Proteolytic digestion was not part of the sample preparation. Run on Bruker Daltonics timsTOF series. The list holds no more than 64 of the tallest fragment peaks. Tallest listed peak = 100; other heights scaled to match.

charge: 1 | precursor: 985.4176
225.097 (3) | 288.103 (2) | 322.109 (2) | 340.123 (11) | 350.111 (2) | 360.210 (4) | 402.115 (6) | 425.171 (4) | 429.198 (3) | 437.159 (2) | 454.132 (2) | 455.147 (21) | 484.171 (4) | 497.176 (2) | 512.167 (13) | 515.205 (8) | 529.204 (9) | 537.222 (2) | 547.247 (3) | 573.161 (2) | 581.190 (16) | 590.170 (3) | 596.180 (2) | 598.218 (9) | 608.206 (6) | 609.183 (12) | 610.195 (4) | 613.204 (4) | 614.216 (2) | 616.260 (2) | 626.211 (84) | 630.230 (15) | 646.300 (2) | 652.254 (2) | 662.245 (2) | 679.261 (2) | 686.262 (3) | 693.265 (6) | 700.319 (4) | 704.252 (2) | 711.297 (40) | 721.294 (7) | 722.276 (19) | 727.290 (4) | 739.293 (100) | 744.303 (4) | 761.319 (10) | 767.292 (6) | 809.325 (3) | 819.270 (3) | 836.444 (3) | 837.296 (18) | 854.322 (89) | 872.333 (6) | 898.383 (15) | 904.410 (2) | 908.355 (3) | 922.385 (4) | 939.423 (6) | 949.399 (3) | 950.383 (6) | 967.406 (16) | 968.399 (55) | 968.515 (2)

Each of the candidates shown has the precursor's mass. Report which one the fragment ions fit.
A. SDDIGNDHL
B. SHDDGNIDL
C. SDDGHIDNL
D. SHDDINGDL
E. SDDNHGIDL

(B)
Matching b and y ions: 2 for A, 11 for B, 3 for C, 8 for D and 5 for E.

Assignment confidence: very high
Assigned peaks:
- y3, 360.210
- y6, 646.300
- y7, 761.319
- y8, 898.383
- b2, 225.097
- b3, 340.123
- b4, 455.147
- b5, 512.167
- b6, 626.211
- b7, 739.293
- b8, 854.322
- y7-NH3, 744.303
- b6-H2O, 608.206
- b6-NH3, 609.183
- b7-NH3, 722.276
- b8-NH3, 837.296
- a5, 484.171
- a6, 598.218
- a7, 711.297
- precursor-H2O, 967.406
- precursor-NH3, 968.399
- b6-NH3 isotope, 610.195